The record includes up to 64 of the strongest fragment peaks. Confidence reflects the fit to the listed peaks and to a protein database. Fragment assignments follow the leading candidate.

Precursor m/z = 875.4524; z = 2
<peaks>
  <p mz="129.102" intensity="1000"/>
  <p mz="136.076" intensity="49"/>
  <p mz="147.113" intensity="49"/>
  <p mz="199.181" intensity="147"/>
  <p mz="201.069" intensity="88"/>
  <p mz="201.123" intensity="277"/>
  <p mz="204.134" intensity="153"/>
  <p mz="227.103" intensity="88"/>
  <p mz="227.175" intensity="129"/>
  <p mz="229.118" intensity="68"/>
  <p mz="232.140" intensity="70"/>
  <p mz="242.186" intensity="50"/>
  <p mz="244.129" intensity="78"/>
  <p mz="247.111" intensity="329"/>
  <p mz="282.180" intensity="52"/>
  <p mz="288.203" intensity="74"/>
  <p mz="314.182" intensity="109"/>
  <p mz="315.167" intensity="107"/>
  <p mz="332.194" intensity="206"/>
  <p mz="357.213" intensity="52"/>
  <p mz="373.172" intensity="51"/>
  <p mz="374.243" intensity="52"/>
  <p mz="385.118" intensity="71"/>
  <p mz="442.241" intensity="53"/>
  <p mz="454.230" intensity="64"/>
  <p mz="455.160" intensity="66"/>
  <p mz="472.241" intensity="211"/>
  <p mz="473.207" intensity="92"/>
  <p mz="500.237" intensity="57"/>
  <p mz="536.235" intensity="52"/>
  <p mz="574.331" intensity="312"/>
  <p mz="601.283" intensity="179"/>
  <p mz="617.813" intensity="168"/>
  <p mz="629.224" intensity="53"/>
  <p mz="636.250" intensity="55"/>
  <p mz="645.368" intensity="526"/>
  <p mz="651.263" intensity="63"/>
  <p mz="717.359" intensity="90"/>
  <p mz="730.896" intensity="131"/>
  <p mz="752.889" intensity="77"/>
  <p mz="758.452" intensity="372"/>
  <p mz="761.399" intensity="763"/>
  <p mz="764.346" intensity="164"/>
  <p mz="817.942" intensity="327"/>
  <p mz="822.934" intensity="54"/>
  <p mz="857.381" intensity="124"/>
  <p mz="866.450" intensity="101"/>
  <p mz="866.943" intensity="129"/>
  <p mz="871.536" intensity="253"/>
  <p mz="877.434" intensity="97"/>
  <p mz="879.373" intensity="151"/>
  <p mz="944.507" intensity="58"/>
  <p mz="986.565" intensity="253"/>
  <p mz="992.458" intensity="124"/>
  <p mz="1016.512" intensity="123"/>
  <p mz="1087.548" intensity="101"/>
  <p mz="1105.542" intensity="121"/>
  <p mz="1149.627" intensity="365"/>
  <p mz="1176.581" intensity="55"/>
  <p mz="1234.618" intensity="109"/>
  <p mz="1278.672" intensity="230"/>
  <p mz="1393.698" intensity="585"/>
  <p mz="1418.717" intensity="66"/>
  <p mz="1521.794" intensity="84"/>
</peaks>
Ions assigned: 147.113: y(1)+ +K; 204.134: y(2)+ +G; 332.194: y(3)+ +Q; 574.331: y(4)+ +K[GG]; 645.368: y(5)+ +A; 758.452: y(6)+ +I; 871.536: y(7)+ +I; 986.565: y(8)+ +D; 1149.627: y(9)+ +Y; 1278.672: y(10)+ +E; 1393.698: y(11)+ +D; 1521.794: y(12)+ +K; 761.399: y(12)++; 817.942: y(13)++ +I; 229.118: b(2)+ +DI; 357.213: b(3)+ +K; 472.241: b(4)+ +D; 601.283: b(5)+ +E; 764.346: b(6)+ +Y; 879.373: b(7)+ +D; 992.458: b(8)+ +I; 1105.542: b(9)+ +I; 1176.581: b(10)+ +A; 1418.717: b(11)+ +K[GG]; 129.102: y(1)-H2O+; 314.182: y(3)-H2O+; 315.167: y(3)-NH3+; 752.889: y(12)-NH3++; 454.230: b(4)-H2O+; 201.123: a(2)+; 866.450: prec-H2O++; 866.943: prec-NH3++; 199.181: int II-CO; 227.175: int II; 242.186: int IK; 244.129: int KD; 373.172: int KDE; 442.241: int AK[GG]Q; 536.235: int KDEY; 136.076: imm. Y
Suggested sequence: DIKDEYDIIAK[GG]QGK
Estimated confidence: confident, 99%
Explained intensity: 78%
Backbone bonds with an ion: 13 of 13
From protein: Intermediate filament protein ifb-1 (ifb-1, Q19289)
Organism: Caenorhabditis elegans
Measured neutral mass: 1748.890 Da

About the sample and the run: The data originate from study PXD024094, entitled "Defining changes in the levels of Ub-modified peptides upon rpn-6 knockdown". Sample: Caenorhabditis elegans. Recorded for this sample: material: whole worms; genotype: wild type; time: day 5 of adulthood; extract: diGly (K-ε-GG) peptide enrichment; treatment: vector RNAi (control). Enzyme: trypsin. Spectra were acquired by HCD fragmentation; the instrument was Q Exactive HF.